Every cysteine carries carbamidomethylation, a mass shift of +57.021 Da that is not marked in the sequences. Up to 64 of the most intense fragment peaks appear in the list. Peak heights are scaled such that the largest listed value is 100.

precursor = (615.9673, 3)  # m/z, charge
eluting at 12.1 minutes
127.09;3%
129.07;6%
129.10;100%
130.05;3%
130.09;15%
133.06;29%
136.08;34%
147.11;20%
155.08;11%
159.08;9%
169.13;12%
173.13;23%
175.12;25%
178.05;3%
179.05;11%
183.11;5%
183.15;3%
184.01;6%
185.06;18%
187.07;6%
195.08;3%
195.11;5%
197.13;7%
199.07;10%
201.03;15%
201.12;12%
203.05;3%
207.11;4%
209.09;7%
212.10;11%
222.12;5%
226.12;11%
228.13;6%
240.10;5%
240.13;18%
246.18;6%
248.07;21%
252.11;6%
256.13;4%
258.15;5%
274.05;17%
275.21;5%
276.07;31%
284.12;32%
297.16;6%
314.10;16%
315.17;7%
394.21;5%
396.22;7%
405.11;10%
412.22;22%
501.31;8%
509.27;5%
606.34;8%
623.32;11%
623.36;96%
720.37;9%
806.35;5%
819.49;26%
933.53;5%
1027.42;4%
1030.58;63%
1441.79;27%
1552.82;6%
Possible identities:
- N[Deamidated]CEPGEKPNPVPTHLR (very likely)
Calculated monoisotopic mass: 1844.8839 Da
Cleavages seen: 7 of 15
Organism: Plasmodium falciparum
Observed mass: 1844.880 Da
Residues whose order the peaks leave open: N1-C2, P4-K7, P10-V11, P12-L15
Peak identities:
mz,ion
623.36,y5
1030.58,y9
284.12,int EPG
276.07,b2
1441.79,y13
819.49,y7
175.12,y1
412.22,int PGEK
248.07,a2
623.32,int PGEKPN
405.11,b3
606.34,y5-NH3
315.17,int GEK
1552.82,y14-H2O
297.16,int GEK-H2O
933.53,y8
509.27,int PGEKP
1027.42,b9

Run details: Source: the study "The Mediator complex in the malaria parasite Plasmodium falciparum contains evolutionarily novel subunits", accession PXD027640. The sample analysed here came from Plasmodium falciparum 3D7. The sample: strain: 3D7; genotype: PfMed31 HA-tagged; treatment: bait: PfMed31-HA. Peptides were generated by digestion with trypsin. The mass spectrometer was Q Exactive.